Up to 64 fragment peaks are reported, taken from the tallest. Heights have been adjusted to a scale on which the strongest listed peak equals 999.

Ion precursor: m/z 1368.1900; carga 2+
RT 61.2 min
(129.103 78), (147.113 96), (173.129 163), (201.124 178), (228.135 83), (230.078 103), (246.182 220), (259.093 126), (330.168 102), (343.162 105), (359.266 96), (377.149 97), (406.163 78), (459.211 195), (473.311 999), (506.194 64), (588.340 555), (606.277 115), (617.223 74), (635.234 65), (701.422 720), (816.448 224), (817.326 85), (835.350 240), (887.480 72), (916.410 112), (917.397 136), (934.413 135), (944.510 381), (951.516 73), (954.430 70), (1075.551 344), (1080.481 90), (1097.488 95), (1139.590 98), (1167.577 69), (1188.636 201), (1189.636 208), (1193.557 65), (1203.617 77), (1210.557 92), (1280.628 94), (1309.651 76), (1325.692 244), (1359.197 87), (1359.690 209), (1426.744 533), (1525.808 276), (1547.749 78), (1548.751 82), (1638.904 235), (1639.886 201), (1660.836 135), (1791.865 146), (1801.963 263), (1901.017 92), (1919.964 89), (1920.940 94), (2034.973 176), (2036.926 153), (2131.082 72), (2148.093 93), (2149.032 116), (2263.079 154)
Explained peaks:
m/z 147.113: y1 +K
m/z 246.182: y2 +V
m/z 359.266: y3 +I
m/z 473.311: y4 +N
m/z 588.340: y5 +N[+0.9840]
m/z 701.422: y6 +L
m/z 816.448: y7 +D
m/z 887.480: y8 +A
m/z 944.510: y9 +G
m/z 1075.551: y10 +M
m/z 1188.636: y11 +L
m/z 1325.692: y12 +H
m/z 1426.744: y13 +T
m/z 1525.808: y14 +V
m/z 1638.904: y15 +L
m/z 1801.963: y16 +Y
m/z 1901.017: y17 +V
m/z 1203.617: y21++
m/z 201.124: b2 +SL
m/z 330.168: b3 +E
m/z 459.211: b4 +E
m/z 606.277: b5 +F
m/z 835.350: b7 +ND
m/z 934.413: b8 +V
m/z 1097.488: b9 +Y
m/z 1210.557: b10 +L
m/z 1309.651: b11 +V
m/z 1547.749: b13 +TH
m/z 1660.836: b14 +L
m/z 1791.865: b15 +M
m/z 2034.973: b18 +GAD
m/z 2263.079: b20 +LN[+0.9840]
m/z 129.103: y1-H2O
m/z 916.410: b8-H2O
m/z 917.397: b8-NH3
m/z 1193.557: b10-NH3
m/z 173.129: a2
m/z 1359.197: p-H2O++
m/z 1359.690: p-NH3++
m/z 228.135: int(NI)
m/z 230.078: int(ND)
m/z 259.093: int(EE)
m/z 343.162: int(LN[+0.9840]N)
m/z 377.149: int(FND)
m/z 406.163: int(EEF)
m/z 506.194: int(EFND)
m/z 1189.636: y11 isotope
m/z 1548.751: b13 isotope
Best candidate: SLEEFNDVYLVTHLMGADLN[+0.9840]NIVK (99%)
Precursor error: +4.8 ppm
Share of listed intensity explained: 86%
Bond coverage: 21 of 23
Species: Homo sapiens
Observed mass: 2734.365 Da

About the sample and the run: The sample material stems from Homo sapiens. Digestion was done with trypsin. These are HCD spectra.